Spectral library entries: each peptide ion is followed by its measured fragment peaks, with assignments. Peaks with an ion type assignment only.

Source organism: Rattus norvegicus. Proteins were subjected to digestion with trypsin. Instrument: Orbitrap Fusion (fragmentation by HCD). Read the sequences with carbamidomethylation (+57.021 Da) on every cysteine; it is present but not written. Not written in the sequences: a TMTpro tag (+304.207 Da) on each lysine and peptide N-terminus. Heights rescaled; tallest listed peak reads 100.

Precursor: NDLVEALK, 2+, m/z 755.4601
305.214 24 tag ion
391.262 6 a1
419.258 25 b1
451.320 70 y1
534.284 100 b2
564.404 30 y2
619.373 11 a3
635.441 49 y3
647.368 61 b3
718.442 8 a4
746.437 46 b4
746.471 5 y4-H2O
746.948 8 parent-NH3^2+
764.484 39 y4
858.454 6 b5-NH3
863.552 22 y5
875.479 64 b5
946.516 49 b6
976.636 17 y6
1059.600 30 b7
1091.661 5 y7
Chance of being right: 99%

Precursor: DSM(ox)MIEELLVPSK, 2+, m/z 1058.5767
259.093 3 internal-EE
305.214 12 tag ion
372.176 3 internal-IEE
420.241 24 b1
451.320 24 y1
479.279 2 a2
507.273 5 b2
538.352 6 y2
590.310 6 b3-CH4SO
635.405 100 y3
654.308 5 b3
721.351 11 b4-CH4SO
734.473 15 y4
785.349 11 b4
834.435 10 b5-CH4SO
847.557 5 y5
898.433 9 b5
963.477 7 b6-CH4SO
1026.581 4 parent-CH4SO^2+
1027.475 5 b6
1092.521 15 b7-CH4SO
1156.518 11 b7
1205.604 17 b8-CH4SO
1269.602 10 b8
1318.688 12 b9-CH4SO
1382.687 7 b9
1417.754 6 b10-CH4SO
Chance of being right: 95%